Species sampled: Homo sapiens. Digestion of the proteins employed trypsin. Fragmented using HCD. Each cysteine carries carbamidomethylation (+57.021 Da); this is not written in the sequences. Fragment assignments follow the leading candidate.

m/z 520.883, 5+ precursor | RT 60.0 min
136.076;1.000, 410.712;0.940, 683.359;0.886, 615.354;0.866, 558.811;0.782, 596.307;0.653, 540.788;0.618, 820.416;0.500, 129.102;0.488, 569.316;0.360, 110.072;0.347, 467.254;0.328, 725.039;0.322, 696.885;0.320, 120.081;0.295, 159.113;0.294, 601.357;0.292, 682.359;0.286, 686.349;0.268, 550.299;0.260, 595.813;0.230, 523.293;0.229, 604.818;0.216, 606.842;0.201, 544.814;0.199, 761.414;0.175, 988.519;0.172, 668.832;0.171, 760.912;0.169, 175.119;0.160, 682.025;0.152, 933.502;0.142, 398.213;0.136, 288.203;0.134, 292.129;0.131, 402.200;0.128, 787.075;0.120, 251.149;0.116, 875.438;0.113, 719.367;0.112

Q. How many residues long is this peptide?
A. Its length is 22 residues.

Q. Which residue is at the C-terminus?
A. It is arginine (R).

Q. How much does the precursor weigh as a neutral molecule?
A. In daltons, 2599.379, from (m/z − 1.00728) × 5.

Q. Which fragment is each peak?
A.
110.072  imm H
120.081  imm F
136.076  imm Y
175.119  y1
251.149  LH internal
288.203  y2
292.129  YQ internal
402.200  y7-NH3++
410.712  y7++
467.254  y8++
523.293  b9++
540.788  y9++
550.299  b10-NH3++
558.811  b10++
569.316  y5
595.813  y10-H2O++
596.307  y10-NH3++
604.818  y10++
606.842  b11-NH3++
615.354  b11++
682.025  y17+++
682.359  y17+++ isotope
683.359  y6
686.349  y11++
696.885  b12++
725.039  y18+++
760.912  b13++
761.414  b7
787.075  y20+++
820.416  y7
933.502  y8

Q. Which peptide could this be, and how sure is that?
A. KLSVEGFRQALYQFLHNGSHLR, high

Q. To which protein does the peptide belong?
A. Inositol hexakisphosphate kinase 3 (IP6K3, Q96PC2), residues 274 to 295.

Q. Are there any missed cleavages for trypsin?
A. n = 2; after K1 and R8.

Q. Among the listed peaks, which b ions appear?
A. b7, b9, b10, b11, b12 and b13.